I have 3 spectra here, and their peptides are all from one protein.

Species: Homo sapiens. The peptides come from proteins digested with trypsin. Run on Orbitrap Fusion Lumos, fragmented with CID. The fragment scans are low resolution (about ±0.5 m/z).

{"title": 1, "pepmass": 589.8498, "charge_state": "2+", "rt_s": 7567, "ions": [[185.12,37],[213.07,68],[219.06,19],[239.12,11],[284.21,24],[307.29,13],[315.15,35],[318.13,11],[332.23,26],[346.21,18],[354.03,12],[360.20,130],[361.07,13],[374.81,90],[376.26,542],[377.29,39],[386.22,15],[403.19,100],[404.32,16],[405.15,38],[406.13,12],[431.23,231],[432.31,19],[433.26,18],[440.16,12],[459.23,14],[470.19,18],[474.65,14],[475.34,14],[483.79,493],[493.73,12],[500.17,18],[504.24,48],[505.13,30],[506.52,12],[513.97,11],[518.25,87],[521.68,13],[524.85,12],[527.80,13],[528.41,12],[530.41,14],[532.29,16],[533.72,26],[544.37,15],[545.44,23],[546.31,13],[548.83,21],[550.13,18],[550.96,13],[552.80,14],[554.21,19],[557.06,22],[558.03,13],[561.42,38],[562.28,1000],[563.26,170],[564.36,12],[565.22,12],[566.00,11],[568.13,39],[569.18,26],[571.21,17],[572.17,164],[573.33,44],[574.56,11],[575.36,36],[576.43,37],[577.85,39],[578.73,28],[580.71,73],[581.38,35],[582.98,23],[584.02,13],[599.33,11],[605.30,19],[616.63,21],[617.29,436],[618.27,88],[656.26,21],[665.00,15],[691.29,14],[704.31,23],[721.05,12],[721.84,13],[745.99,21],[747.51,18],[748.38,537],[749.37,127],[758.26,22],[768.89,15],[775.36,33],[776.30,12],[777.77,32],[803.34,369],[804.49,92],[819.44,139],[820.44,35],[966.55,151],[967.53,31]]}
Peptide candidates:
#1 IVFAWWK(tmt) (confident)
Fragment assignments:
562.28,y2
376.26,y1
748.38,y3
483.79,y5++
617.29,b5
803.34,b6
431.23,b4
563.26,y2 isotope
966.55,y5
819.44,y4
360.20,b3
749.37,y3 isotope
403.19,a4
804.49,b6 isotope
618.27,b5 isotope
213.07,b2
377.29,y1 isotope
185.12,a2
820.44,y4 isotope
775.36,a6
967.53,y5 isotope
332.23,a3
432.31,b4 isotope
361.07,b3 isotope

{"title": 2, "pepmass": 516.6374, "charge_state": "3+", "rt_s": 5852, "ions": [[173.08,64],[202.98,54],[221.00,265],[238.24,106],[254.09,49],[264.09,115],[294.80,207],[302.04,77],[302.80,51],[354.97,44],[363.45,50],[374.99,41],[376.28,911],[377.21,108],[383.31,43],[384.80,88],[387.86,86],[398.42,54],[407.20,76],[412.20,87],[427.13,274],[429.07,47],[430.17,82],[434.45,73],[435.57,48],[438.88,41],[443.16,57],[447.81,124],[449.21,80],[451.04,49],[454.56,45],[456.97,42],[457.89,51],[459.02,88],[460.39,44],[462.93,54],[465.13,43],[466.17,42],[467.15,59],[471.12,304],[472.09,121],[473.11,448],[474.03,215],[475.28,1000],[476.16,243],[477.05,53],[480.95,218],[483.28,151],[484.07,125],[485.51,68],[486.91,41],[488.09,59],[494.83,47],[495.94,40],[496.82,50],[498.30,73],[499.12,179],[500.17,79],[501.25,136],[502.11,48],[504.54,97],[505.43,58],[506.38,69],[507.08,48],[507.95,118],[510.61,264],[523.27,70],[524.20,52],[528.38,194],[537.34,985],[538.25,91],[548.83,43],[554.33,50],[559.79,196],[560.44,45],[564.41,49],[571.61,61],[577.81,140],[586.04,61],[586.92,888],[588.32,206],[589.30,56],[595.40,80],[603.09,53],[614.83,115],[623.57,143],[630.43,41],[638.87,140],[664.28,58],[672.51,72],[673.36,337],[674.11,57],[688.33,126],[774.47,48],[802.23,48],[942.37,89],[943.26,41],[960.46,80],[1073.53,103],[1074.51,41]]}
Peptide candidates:
#1 ATVSAATATWLVK(tmt) (confident)
Fragment assignments:
475.28,y2
537.34,b11++
376.28,y1
586.92,b12++
673.36,b8
510.61,p-H2O+++
476.16,y2 isotope
480.95,b10++
294.80,y3++
588.32,y3
559.79,y8++
528.38,b11-H2O++
483.28,b6-H2O
638.87,y10++
577.81,b12-H2O++
501.25,b6
688.33,y11++
377.21,y1 isotope
238.24,y2++
1073.53,b11
412.20,b5-H2O
387.86,b9++ or y4++
430.17,b5
595.40,y9++
960.46,b10
173.08,b2
589.30,y3 isotope
254.09,b3-H2O
502.11,b6 isotope
1074.51,b11 isotope

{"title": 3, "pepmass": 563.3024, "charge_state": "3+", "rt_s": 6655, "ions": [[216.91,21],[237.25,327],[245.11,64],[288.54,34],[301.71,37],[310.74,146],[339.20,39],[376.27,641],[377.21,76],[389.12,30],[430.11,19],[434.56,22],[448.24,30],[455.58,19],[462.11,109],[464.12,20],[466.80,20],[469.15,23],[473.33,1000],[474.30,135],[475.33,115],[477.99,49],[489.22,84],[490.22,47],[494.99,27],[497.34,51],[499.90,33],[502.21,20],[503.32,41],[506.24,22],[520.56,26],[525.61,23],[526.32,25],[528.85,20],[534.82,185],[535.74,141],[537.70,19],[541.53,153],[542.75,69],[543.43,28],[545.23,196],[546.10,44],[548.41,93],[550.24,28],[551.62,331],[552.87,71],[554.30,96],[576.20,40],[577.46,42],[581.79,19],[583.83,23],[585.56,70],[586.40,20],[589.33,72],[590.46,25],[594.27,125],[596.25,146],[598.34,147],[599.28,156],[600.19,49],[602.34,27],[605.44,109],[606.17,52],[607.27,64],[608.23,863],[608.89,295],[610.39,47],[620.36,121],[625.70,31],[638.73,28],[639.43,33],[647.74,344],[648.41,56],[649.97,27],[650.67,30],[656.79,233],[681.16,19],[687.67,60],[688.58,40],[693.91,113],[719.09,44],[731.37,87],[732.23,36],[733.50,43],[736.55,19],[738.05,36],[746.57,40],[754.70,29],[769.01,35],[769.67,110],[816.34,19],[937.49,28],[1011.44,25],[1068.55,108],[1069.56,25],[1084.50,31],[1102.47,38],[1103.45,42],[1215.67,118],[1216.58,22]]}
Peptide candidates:
#1 ETHEVLDMLFPK(tmt) (confident)
Fragment assignments:
473.33,y2
608.23,b10++
376.27,y1
647.74,b11-H2O++
237.25,y2++
656.79,b11++
534.82,b9++
599.28,b10-H2O++
596.25,b5
310.74,y3++
474.30,y2 isotope
620.36,y3
1215.67,b10
1068.55,b9
377.21,y1 isotope
497.34,b4
733.50,y4
602.34,y3-H2O
1069.56,b9 isotope
1216.58,b10 isotope

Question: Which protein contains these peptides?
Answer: RUS family member 1 (RUSF1, Q96GQ5).

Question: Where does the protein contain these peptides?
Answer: ATVSAATATWLVK (126-138), IVFAWWK (147-153), ETHEVLDMLFPK (422-433).

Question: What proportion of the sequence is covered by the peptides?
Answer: Coverage 7% (32/468 residues).